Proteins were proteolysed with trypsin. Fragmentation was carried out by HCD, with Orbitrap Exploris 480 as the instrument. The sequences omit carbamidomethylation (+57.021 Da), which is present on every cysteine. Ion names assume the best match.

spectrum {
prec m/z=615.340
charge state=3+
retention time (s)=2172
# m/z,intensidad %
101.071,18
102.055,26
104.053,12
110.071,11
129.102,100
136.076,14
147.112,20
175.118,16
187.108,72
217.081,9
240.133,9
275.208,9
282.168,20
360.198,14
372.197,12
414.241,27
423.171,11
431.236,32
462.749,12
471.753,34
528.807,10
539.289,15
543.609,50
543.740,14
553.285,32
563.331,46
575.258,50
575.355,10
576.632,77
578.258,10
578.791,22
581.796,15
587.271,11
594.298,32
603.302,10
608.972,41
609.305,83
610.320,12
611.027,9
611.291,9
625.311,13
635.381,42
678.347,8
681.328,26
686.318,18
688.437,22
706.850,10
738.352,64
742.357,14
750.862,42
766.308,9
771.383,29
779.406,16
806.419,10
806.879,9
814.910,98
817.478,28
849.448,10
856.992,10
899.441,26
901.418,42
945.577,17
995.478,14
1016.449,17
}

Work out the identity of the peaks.
y1 at 147.11, y2 at 275.21, y5 at 575.36, y6 at 688.44, y7 at 817.48, y8 at 945.58, y11^2 at 635.38, y15^2 at 856.99, b5 at 575.26, b7 at 771.38, b8 at 899.44, b10^2 at 578.79, b15^2 at 849.45, y1-H2O at 129.10, y9-NH3^2 at 528.81, Q immonium at 101.07, E immonium at 102.06, M immonium at 104.05

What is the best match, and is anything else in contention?
1. MTARDPVQKELATQKK	secure
Looks chimeric with: DVKERAKDYGSYAQGR (3+, m/z 614.97): y1 at 175.12, y3 at 360.20, y4 at 431.24, y5 at 594.30, y6 at 681.33, y7 at 738.35, y8 at 901.42, y9 at 1016.45